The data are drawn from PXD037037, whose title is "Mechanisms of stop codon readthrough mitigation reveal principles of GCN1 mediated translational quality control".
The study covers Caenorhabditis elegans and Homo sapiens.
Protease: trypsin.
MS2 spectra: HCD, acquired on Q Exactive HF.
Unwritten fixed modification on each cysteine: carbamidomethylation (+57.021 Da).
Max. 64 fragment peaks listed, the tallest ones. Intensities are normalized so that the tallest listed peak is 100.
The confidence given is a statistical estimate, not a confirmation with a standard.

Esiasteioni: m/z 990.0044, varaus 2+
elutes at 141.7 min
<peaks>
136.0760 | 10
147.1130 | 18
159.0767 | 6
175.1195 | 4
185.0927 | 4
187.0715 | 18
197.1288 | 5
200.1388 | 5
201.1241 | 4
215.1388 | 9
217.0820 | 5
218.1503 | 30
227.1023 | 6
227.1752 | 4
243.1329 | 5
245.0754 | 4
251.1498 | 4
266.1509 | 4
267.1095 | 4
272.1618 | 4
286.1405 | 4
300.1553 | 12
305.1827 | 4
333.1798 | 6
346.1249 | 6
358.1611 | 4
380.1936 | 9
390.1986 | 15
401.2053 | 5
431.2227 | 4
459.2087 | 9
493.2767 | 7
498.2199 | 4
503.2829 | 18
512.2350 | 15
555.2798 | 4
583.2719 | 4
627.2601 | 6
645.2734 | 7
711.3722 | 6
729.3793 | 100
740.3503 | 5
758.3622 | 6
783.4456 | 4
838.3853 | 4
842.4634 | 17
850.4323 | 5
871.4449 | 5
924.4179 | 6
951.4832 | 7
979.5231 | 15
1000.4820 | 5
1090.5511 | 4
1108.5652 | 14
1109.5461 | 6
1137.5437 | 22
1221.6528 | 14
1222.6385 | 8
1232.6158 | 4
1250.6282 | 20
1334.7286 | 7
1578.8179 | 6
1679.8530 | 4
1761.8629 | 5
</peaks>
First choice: GELTDELLEHIPELGDAK, confident
Calculated monoisotopic mass: 1977.9895 Da; Precursor error: +2.4 ppm; Intensity explained: 89%; Bonds covered: 14 of 17; Protein's organism: Caenorhabditis elegans; Precursor neutral mass: 1977.994 Da; Order not fixed by the main ion series: G1-E2, D5-E6, P12-E13
Marked peaks: y(1) (147.1130); a(2) (159.0767); b(2) (187.0715); int. LT-H2O (197.1288); y(2)-H2O (200.1388); y(2)-NH3 (201.1241); int. LT (215.1388); int. TD (217.0820); y(2) (218.1503); int. PE (227.1023); int. LL (227.1752); int. EL (243.1329); int. DE (245.0754); int. HI (251.1498); int. EH (267.1095); a(3) (272.1618); int. LGD (286.1405); b(3) (300.1553); y(3) (333.1798); int. TDE (346.1249); int. DEL (358.1611); int. LEH (380.1936); y(4) (390.1986); b(4) (401.2053); int. ELTD (459.2087); int. LLEH (493.2767); b(5)-H2O (498.2199); y(5) (503.2829); int. PELGD (512.2350); int. PELGDA (583.2719); b(6)-H2O (627.2601); b(6) (645.2734); y(7)-H2O (711.3722); y(7) (729.3793); b(7)-H2O (740.3503); b(7) (758.3622); y(8) (842.4634); b(8) (871.4449); y(9) (979.5231); b(9) (1000.4820); y(10)-H2O (1090.5511); y(10) (1108.5652); a(10) (1109.5461); b(10) (1137.5437); y(11) (1221.6528); a(11) (1222.6385); b(11)-H2O (1232.6158); b(11) (1250.6282); y(12) (1334.7286); y(15) (1679.8530); b(16) (1761.8629)